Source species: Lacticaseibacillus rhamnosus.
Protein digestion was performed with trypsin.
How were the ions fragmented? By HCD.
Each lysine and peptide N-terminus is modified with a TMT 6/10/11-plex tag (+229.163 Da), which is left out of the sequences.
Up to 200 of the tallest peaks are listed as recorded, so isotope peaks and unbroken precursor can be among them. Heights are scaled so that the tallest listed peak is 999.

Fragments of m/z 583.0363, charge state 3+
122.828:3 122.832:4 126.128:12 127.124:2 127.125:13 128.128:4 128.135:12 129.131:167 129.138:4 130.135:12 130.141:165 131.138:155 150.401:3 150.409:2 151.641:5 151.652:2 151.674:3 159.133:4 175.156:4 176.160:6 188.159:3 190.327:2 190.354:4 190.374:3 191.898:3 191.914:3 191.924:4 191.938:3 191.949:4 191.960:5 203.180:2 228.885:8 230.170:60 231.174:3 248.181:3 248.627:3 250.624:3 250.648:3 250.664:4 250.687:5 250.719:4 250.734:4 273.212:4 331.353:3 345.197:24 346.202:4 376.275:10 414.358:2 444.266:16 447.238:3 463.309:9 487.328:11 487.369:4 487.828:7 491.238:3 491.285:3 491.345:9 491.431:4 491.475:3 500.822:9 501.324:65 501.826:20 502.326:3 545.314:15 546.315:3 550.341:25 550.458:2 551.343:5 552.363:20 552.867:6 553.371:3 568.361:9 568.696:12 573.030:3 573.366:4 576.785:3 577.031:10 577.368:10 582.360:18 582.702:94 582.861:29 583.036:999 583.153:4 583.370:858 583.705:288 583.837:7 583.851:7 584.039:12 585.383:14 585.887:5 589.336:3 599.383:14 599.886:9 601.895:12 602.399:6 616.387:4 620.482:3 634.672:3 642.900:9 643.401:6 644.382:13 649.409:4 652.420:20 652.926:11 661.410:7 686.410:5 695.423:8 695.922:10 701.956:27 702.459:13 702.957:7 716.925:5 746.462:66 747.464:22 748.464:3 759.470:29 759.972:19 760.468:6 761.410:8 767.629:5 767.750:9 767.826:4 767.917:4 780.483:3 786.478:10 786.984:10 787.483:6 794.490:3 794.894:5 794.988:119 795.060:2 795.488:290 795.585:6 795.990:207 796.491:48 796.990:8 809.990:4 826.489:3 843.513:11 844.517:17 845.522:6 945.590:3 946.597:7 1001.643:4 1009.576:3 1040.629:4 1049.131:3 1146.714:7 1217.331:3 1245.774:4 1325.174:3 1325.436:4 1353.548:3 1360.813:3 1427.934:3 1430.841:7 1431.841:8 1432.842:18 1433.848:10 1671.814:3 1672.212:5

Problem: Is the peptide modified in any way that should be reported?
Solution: Nope.

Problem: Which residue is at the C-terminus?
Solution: That is lysine (K).

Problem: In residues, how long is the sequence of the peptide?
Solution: Residues: 10.

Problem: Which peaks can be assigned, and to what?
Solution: 376.28 y1+, 463.31 y2+, 550.34 y3+, 649.41 y4+, 746.46 y5+, 552.36 y6++, 601.90 y7++, 652.42 y8++, 701.96 y9++, 345.20 b1+, 444.27 b2+, 545.31 b3+, 644.38 b4+, 1001.64 b5+, 501.32 b5++, 599.38 b7++, 642.90 b8++, 686.41 b9++, 616.39 a4+, 577.03 precursor-H2O+++, 583.04 precursor+++, 230.17 tag ion, 126.13 reporter, 127.12 reporter, 127.13 reporter, 128.13 reporter, 128.14 reporter, 129.13 reporter, 129.14 reporter, 130.14 reporter, 130.14 reporter, 131.14 reporter, 231.17 tag ion M+1, 346.20 b1+ M+1, 501.83 b5++ M+1, 502.33 b5++ M+2, 546.32 b3+ M+1, 551.34 y3+ M+1, 552.87 y6++ M+1, 553.37 y6++ M+2, 577.37 precursor-H2O+++ M+1, 583.37 precursor+++ M+1, 583.71 precursor+++ M+2, 584.04 precursor+++ M+3, 599.89 b7++ M+1, 602.40 y7++ M+1, 643.40 b8++ M+1, 652.93 y8++ M+1, 702.46 y9++ M+1, 702.96 y9++ M+2, 747.46 y5+ M+1, 748.46 y5+ M+2

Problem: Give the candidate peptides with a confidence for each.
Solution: DVTVKPVSSK 99%

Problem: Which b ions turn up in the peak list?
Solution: b1, b2, b3, b4, b5, b7, b8 and b9.

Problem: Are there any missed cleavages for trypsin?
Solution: No.

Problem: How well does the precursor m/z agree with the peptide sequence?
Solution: Referenced to the computed m/z of 583.0359, the error is +0.6 ppm.